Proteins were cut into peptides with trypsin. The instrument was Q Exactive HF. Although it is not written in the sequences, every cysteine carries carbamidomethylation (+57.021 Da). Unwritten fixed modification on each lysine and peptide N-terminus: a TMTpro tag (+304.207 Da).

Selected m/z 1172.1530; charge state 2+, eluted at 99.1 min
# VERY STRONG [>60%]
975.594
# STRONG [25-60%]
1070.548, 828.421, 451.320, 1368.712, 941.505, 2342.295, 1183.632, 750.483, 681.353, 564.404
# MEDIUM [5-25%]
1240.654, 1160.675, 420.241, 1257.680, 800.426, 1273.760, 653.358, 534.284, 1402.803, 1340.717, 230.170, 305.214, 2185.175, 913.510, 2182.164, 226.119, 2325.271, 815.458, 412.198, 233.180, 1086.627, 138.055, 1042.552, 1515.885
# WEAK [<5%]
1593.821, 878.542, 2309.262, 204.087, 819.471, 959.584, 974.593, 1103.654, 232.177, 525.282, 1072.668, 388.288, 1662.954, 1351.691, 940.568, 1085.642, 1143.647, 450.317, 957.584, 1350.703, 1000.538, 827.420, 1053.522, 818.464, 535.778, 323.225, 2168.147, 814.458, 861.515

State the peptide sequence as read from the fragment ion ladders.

Neutral precursor mass: 2342.291 Da, from m/z 1172.1530 at charge 2+.

We read the y series from the C-terminus, starting from water plus a proton (19.018):
y1 451.320: +432.302 = K(+304.21)
y2 564.404: +113.084 = L/I
y3 750.483: +186.079 = W
y4 878.542: +128.059 = Q
y5 975.594: +97.052 = P
y6 1103.654: +128.060 = Q
y7 1160.675: +57.021 = G
y8 1273.760: +113.085 = L/I
y9 1402.803: +129.043 = E
y10 1515.885: +113.082 = L/I
y11 1662.954: +147.069 = F
Between the last y ion and the whole peptide (MH+): 680.34 = unidentified residues

The b-ion series, read from the N-terminus, with a start of 1.007 (one proton):
b1 420.241: +419.234 = D with the terminal +304.21
b2 534.284: +114.043 = N
b3 681.353: +147.069 = F
b4 828.421: +147.068 = F
b5 941.505: +113.084 = L/I
b6 1070.548: +129.043 = E
b7 1183.632: +113.084 = L/I
b8 1240.654: +57.022 = G
b9 1368.712: +128.058 = Q
b11 1593.821: +225.109 = maybe P + Q; order not shown
How far from the last b ion to MH+ minus water? 731.47 = unidentified residues

Peptide: DNFFIELGQPQWLK | calculated mass: 2342.292 Da. Note that the steps do not separate L from I.

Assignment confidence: 0.99
Fragment assignments: y1 (451.320); y2 (564.404); y3 (750.483); y4 (878.542); y5 (975.594); y6 (1103.654); y7 (1160.675); y8 (1273.760); y9 (1402.803); y10 (1515.885); y11 (1662.954); b1 (420.241); b2 (534.284); b3 (681.353); b4 (828.421); b5 (941.505); b6 (1070.548); b7 (1183.632); b8 (1240.654); b9 (1368.712); b11 (1593.821); y4-NH3 (861.515); y6-NH3 (1086.627); y7-NH3 (1143.647); b6-NH3 (1053.522); b9-H2O (1350.703); b9-NH3 (1351.691); a3 (653.358); a4 (800.426); a5 (913.510); a6 (1042.552); a9 (1340.717); int(QP) (226.119); int(PQW) (412.198); int(PQWL) (525.282); tag ion (305.214)